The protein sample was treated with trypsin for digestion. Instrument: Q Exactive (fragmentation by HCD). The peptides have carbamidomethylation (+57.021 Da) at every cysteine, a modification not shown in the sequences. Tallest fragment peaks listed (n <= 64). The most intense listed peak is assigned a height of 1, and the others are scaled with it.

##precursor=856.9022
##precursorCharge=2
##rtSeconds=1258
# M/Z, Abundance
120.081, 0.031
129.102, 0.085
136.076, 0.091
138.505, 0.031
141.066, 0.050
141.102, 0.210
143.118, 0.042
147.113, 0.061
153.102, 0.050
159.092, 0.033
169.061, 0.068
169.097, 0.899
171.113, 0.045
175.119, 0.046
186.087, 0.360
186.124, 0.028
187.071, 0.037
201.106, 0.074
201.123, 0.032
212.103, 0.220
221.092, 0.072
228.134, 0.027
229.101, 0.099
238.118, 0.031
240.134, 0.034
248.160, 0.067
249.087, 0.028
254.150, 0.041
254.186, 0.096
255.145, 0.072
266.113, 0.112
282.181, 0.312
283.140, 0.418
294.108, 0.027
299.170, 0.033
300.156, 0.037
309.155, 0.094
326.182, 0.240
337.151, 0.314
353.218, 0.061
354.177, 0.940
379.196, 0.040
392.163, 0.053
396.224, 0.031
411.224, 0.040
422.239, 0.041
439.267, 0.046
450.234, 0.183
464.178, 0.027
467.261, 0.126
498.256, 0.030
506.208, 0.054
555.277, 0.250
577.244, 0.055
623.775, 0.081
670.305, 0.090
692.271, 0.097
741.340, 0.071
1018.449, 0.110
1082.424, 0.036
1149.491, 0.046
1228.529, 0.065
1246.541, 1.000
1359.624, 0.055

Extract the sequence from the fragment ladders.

Precursor m/z 856.9022 at 2+ works out to 1711.790 Da neutral mass.

Beginning at water plus a proton (19.018), read the y ions from the C-terminus:
y1 147.113: +128.095 = K
y2 248.160: +101.047 = T
y3 411.224: +163.064 = Y
y4 498.256: +87.032 = S
y5 555.277: +57.021 = G
y6 670.305: +115.028 = D
y7 741.340: +71.035 = A
y9 1018.449: +277.109 = a gap that fits N + Y (order open)
y10 1149.491: +131.042 = M
y11 1246.541: +97.050 = P
y12 1359.624: +113.083 = L/I
Beyond the last y ion, up to the whole peptide (MH+): 353.17 = a gap (residues unknown)

For the b series, read from the N-terminus and start from a proton (1.007):
b2 186.087: +185.080 = a gap that fits A + N, or G + Q (order open)
b3 283.140: +97.053 = P
b4 354.177: +71.037 = A
b5 467.261: +113.084 = L/I

So far the sequence reads [gap 185.080]PALPM[gap 277.109]ADGSYTK, with masses in place of the unread parts. Each L may be isoleucine.

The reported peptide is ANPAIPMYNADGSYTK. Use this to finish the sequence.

Gap 185.080 -> AN (185.080)
Gap 277.109 -> YN (277.106)
Its calculated mass is 1711.788 Da, and the precursor gives 1711.790.

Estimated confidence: 0.99
Fragment ions: 147.113 y1+ +K, 248.160 y2+ +T, 411.224 y3+ +Y, 498.256 y4+ +S, 555.277 y5+ +G, 670.305 y6+ +D, 741.340 y7+ +A, 1018.449 y9+ +YN, 1149.491 y10+ +M, 1246.541 y11+ +P, 623.775 y11++, 1359.624 y12+ +I, 186.087 b2+ +AN, 283.140 b3+ +P, 354.177 b4+ +A, 467.261 b5+ +I, 129.102 y1-H2O+, 1228.529 y11-H2O+, 169.061 b2-NH3+, 266.113 b3-NH3+, 337.151 b4-NH3+, 450.234 b5-NH3+, 255.145 a3+, 326.182 a4+, 439.267 a5+, 141.102 internal-PA-CO, 169.097 internal-PA, 187.071 internal-AD, 201.106 internal-PM-CO, 212.103 internal-NP, 229.101 internal-PM, 282.181 internal-PAI, 392.163 internal-PMY, 396.224 internal-NPAI, 464.178 internal-YNAD, 506.208 internal-PMYN, 577.244 internal-PMYNA, 692.271 internal-PMYNAD, 136.076 immonium Y